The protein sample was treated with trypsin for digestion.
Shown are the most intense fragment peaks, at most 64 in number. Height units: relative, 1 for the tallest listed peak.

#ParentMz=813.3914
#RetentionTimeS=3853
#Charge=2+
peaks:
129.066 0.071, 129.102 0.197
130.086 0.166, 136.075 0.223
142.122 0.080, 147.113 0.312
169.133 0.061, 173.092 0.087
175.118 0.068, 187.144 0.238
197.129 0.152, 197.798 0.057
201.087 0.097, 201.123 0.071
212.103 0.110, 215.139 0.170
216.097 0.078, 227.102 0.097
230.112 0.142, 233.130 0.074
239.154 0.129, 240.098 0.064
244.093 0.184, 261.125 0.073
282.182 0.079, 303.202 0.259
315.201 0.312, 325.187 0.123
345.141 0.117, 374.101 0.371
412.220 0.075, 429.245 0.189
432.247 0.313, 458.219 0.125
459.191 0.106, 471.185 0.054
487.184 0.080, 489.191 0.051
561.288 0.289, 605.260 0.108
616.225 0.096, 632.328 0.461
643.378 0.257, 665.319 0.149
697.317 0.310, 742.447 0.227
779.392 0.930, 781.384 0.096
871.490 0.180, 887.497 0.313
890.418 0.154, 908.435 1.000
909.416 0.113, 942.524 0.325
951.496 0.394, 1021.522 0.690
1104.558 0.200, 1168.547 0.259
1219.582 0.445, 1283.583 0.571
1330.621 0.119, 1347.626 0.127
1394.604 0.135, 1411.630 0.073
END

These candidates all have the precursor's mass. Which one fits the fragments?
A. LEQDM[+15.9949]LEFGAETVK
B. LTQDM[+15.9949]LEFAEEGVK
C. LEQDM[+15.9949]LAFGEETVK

LTQDM[+15.9949]LEFAEEGVK, choice B.

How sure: 99%
Identified fragments: 147.11 y1 +K; 303.20 y3 +GV; 432.25 y4 +E; 561.29 y5 +E; 632.33 y6 +A; 779.39 y7 +F; 908.44 y8 +E; 1021.52 y9 +L; 1168.55 y10 +M[+15.9949]; 1283.58 y11 +D; 1411.63 y12 +Q; 215.14 b2 +LT; 458.22 b4 +QD; 605.26 b5 +M[+15.9949]; 129.10 y1-H2O; 130.09 y1-NH3; 890.42 y8-H2O; 1104.56 y10-CH4SO; 1219.58 y11-CH4SO; 1394.60 y12-NH3; 697.32 y12-H2O^2; 197.13 b2-H2O; 325.19 b3-H2O; 187.14 a2; 315.20 a3; 173.09 internal AE-CO; 201.09 internal AE; 212.10 internal TQ-H2O; 216.10 internal QD-CO; 230.11 internal TQ; 233.13 internal M[+15.9949]L-CO; 244.09 internal QD; 261.13 internal M[+15.9949]L; 345.14 internal TQD